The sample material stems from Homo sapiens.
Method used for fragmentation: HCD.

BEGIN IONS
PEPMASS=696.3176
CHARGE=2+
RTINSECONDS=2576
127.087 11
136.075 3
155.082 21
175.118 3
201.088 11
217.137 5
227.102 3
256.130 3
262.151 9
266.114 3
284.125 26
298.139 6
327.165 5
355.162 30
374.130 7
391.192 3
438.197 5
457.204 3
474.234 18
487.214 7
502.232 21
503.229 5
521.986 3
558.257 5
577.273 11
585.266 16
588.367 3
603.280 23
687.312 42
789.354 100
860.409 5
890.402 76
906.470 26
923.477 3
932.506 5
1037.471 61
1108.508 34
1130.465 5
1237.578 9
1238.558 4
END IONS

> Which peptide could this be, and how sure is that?
- GPEAFTPDWESR - 0.99

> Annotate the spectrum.
- 175.12: y1
- 262.15: y2
- 391.19: y3
- 577.27: y4
- 789.35: y6
- 890.40: y7
- 1037.47: y8
- 1108.51: y9
- 155.08: b2
- 284.13: b3
- 355.16: b4
- 502.23: b5
- 603.28: b6
- 266.11: b3-H2O
- 585.27: b6-H2O
- 127.09: a2
- 256.13: a3
- 327.17: a4
- 474.23: a5
- 687.31: prec-H2O²⁺
- 201.09: internal EA
- 227.10: internal PE
- 298.14: internal PEA

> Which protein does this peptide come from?
Proteasome subunit beta type-6 (PSMB6, P28072), residues 18 to 29.